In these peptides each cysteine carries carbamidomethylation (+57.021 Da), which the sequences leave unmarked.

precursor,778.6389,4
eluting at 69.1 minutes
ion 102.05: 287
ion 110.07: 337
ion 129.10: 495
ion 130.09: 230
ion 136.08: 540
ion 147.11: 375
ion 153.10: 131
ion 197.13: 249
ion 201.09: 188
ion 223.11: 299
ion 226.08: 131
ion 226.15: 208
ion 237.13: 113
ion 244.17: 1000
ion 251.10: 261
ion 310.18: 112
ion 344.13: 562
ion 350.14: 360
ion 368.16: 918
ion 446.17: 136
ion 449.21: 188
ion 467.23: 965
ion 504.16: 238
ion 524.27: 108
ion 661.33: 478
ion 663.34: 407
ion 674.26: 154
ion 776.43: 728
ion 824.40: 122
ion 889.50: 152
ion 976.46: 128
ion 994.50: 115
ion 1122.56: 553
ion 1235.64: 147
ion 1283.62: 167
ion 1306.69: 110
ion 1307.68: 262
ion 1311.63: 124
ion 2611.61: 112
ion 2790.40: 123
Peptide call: ETHVPVILAENPMDCVAIGAGLYHDVYK, firm, 99%
Modified residues: only the fixed ones
Chemical formula: C139H215N35O42S2
Protein match: Cell shape-determining protein MreB (mreB, A0A0B7GWY9)
Measured neutral mass: 3110.526 Da
Stretches of unproven order: E1-H3, P5-V6, A9-V16, G19-A20, G21-L22, D25-V26
Peak identities:
* 467.23 = b4
* 368.16 = b3
* 776.43 = b7
* 344.13 = int. PMD
* 1122.56 = y10
* 136.08 = Y immonium
* 129.10 = y1-H2O
* 661.33 = y5
* 663.34 = b6
* 147.11 = y1
* 350.14 = b3-H2O
* 110.07 = H immonium
* 102.05 = a1
* 197.13 = int. VP
* 504.16 = int. PMDC
* 130.09 = y1-NH3
* 201.09 = int. AE
* 449.21 = b4-H2O
* 674.26 = int. PMDCVA
* 889.50 = b8
* 1235.64 = y11
* 446.17 = int. DCVA
* 824.40 = y6
* 994.50 = y8
* 237.13 = int. HV
* 310.18 = y2
* 1306.69 = y12
* 524.27 = y4

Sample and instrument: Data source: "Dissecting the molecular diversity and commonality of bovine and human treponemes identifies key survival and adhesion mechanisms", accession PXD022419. Sample details: material: cell pellet. For digestion, trypsin was used. Acquisition instrument: Q Exactive.